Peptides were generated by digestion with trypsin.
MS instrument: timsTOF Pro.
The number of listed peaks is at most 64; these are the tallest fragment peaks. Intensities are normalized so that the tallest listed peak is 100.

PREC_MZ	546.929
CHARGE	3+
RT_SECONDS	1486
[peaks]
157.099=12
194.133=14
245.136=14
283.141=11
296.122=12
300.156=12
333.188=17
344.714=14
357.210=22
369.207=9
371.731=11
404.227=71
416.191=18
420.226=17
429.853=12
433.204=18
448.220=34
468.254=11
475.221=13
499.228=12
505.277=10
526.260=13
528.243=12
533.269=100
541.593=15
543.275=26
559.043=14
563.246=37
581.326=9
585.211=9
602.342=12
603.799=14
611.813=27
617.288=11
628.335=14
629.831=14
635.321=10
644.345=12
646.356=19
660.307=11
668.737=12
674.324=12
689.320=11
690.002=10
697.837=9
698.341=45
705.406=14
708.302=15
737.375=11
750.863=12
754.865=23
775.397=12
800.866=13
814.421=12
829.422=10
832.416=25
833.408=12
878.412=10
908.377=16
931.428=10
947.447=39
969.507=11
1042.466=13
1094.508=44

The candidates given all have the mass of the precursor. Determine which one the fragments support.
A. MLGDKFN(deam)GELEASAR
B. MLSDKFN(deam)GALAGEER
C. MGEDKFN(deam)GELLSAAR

A, MLGDKFN(deam)GELEASAR. Matched b and y ions stand at 11 for A, 4 for B and 2 for C.

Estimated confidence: almost certain
Interpreted peaks: 245.14 is b2; 300.16 is int(GEL); 333.19 is y3; 404.23 is y4; 448.22 is int(GDKF); 528.24 is b5-NH3; 533.27 is y5; 611.81 is y11++; 628.34 is y6-H2O; 646.36 is y6; 660.31 is y12-H2O++; 674.32 is b6-H2O; 689.32 is y13-NH3++; 697.84 is y13++; 775.40 is y7; 814.42 is y8-H2O; 832.42 is y8; 947.45 is y9; 1094.51 is y10